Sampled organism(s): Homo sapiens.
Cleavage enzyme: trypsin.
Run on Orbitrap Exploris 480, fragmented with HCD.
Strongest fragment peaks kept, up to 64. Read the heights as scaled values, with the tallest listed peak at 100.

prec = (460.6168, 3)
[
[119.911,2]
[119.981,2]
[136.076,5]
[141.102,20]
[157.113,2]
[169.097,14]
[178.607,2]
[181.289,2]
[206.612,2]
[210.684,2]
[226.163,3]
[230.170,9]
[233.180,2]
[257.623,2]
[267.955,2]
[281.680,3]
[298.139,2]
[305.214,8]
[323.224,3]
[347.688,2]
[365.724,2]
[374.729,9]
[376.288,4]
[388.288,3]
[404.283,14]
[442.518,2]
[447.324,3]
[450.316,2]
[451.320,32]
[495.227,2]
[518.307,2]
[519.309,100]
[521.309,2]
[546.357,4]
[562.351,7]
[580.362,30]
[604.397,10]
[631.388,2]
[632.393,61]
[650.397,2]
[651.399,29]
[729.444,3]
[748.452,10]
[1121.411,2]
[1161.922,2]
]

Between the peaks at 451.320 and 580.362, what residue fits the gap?
The match is glutamate (E): gap 129.042, residue mass 129.043.

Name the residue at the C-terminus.
Lysine (K).

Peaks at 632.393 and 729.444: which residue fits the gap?
A residue mass of 97.053, that of proline (P), matches the observed gap of 97.051.

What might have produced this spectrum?
#1 [TMTpro]-VDLPAEK[TMTpro], probability 99%

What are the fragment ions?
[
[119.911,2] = ?
[119.981,2] = ?
[136.076,5] = ?
[141.102,20] = internal-PA-CO
[157.113,2] = ?
[169.097,14] = internal-PA
[178.607,2] = ?
[181.289,2] = ?
[206.612,2] = ?
[210.684,2] = ?
[226.163,3] = y1 2+
[230.170,9] = ?
[233.180,2] = ?
[257.623,2] = ?
[267.955,2] = ?
[281.680,3] = y2-H2O 2+
[298.139,2] = internal-PAE
[305.214,8] = intact tag
[323.224,3] = ?
[347.688,2] = ?
[365.724,2] = y4-H2O 2+
[374.729,9] = y4 2+
[376.288,4] = a1
[388.288,3] = ?
[404.283,14] = b1
[442.518,2] = ?
[447.324,3] = ?
[450.316,2] = ?
[451.320,32] = y1
[495.227,2] = ?
[518.307,2] = ?
[519.309,100] = b2
[521.309,2] = ?
[546.357,4] = ?
[562.351,7] = y2-H2O
[580.362,30] = y2
[604.397,10] = a3
[631.388,2] = ?
[632.393,61] = b3
[650.397,2] = ?
[651.399,29] = y3
[729.444,3] = b4
[748.452,10] = y4
[1121.411,2] = ?
[1161.922,2] = ?
]